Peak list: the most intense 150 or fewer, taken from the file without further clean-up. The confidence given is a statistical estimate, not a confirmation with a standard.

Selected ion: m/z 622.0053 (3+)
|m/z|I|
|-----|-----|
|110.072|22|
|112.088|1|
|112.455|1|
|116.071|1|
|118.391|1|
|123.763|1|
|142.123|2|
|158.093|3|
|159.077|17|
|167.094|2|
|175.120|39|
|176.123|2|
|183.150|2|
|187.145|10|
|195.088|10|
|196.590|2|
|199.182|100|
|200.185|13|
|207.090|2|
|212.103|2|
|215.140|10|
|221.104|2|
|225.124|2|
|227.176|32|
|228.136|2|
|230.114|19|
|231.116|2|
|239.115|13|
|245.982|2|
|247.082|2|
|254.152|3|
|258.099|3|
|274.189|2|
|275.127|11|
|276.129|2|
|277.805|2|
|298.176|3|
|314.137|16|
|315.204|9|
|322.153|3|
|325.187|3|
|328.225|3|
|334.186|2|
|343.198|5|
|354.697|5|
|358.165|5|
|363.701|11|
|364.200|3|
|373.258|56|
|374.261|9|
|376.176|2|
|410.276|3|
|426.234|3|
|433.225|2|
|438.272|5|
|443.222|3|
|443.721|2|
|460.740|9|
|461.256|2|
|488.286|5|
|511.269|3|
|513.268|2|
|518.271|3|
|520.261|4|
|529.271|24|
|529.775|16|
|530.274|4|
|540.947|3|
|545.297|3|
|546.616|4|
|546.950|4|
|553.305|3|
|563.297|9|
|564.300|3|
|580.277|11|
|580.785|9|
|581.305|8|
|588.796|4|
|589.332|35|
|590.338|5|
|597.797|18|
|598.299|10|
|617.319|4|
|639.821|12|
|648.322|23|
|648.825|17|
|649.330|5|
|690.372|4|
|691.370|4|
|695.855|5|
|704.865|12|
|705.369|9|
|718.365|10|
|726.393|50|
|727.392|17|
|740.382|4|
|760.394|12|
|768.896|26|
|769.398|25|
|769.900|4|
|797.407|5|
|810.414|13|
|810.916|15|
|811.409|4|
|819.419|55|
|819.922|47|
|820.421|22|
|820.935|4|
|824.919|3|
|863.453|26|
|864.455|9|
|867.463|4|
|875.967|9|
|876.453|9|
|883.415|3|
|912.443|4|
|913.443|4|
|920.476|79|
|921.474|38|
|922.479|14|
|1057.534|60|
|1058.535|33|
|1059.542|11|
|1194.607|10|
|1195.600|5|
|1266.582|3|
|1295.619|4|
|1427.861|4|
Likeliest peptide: LLTGAITHHGHHTDVVR
Posterior probability: 0.99
Modifications: none
Precursor error: +4.1 ppm
Share of listed intensity explained: 83%
Protein match: Armadillo repeat-containing protein 6 (ARMC6, Q6NXE6)
Location: 224-240
Species: Homo sapiens
Precursor neutral mass: 1862.994 Da
Residues whose order the peaks leave open: none
Marked peaks:
110.07 → immonium H
112.09 → immonium R-NH3
158.09 → y1-NH3
159.08 → internal TG
167.09 → internal HG-CO
175.12 → y1
176.12 → y1 13C
187.15 → internal LT-CO
195.09 → internal HG
199.18 → a2
200.19 → a2 13C
212.10 → internal TGA-H2O
215.14 → internal LT
221.10 → internal TH-H2O
227.18 → b2
230.11 → internal TGA
231.12 → internal TGA 13C
239.12 → internal TH
274.19 → y2
275.13 → internal HH
276.13 → internal HH 13C
328.23 → b3
343.20 → internal LTGA
354.70 → y6-H2O^2
358.17 → internal THH-H2O
363.70 → y6^2
364.20 → y6^2 13C
373.26 → y3
374.26 → y3 13C
376.18 → internal THH
438.27 → b5-H2O
460.74 → y8^2
488.29 → y4
520.26 → y9-H2O^2
529.27 → y9^2
529.78 → y9^2 13C
530.27 → y9^2 13C2
546.62 → y15^3
546.95 → y15^3 13C
588.80 → y10-H2O^2
589.33 → y5
590.34 → y5 13C
597.80 → y10^2
598.30 → y10^2 13C
648.32 → y11^2
648.83 → y11^2 13C
649.33 → y11^2 13C2
695.86 → y12-H2O^2
704.87 → y12^2
705.37 → y12^2 13C
726.39 → y6
727.39 → y6 13C
740.38 → y13^2
768.90 → y14^2
769.40 → y14^2 13C
769.90 → y14^2 13C2
810.41 → y15-H2O^2
810.92 → y15-H2O^2 13C
819.42 → y15^2
819.92 → y15^2 13C
820.42 → y15^2 13C2
863.45 → y7
864.46 → y7 13C
875.97 → y16^2
920.48 → y8
921.47 → y8 13C
922.48 → y8 13C2
1057.53 → y9
1058.54 → y9 13C
1059.54 → y9 13C2

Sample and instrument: The material is from Homo sapiens. Fragmentation used: HCD.